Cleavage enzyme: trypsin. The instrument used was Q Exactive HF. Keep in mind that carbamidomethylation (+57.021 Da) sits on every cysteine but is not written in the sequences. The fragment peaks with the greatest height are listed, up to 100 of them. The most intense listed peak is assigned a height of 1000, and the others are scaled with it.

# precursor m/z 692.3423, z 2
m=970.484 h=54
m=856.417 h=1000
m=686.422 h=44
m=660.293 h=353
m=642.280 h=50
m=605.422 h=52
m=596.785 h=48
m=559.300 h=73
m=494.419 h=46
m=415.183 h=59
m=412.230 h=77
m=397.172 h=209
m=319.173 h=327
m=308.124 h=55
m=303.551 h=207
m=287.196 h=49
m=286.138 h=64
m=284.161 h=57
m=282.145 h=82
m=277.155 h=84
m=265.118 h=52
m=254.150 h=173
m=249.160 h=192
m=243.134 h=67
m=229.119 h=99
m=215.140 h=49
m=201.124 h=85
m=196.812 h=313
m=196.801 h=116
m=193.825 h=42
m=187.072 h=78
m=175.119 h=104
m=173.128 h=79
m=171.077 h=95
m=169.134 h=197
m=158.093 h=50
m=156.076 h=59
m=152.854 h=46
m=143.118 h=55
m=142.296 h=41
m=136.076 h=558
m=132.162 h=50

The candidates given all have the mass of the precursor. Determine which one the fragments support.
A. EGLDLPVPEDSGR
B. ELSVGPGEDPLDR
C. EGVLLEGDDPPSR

Choose A, EGLDLPVPEDSGR.

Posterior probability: 99%
Peak assignments:
- 175.119: y1+
- 319.173: y3+
- 660.293: y6+
- 856.417: y8+
- 187.072: b2+
- 415.183: b4+
- 158.093: y1-NH3+
- 642.280: y6-H2O+
- 282.145: b3-H2O+
- 397.172: b4-H2O+
- 201.124: internal-LD-CO
- 229.119: internal-LD
- 286.138: internal-GLD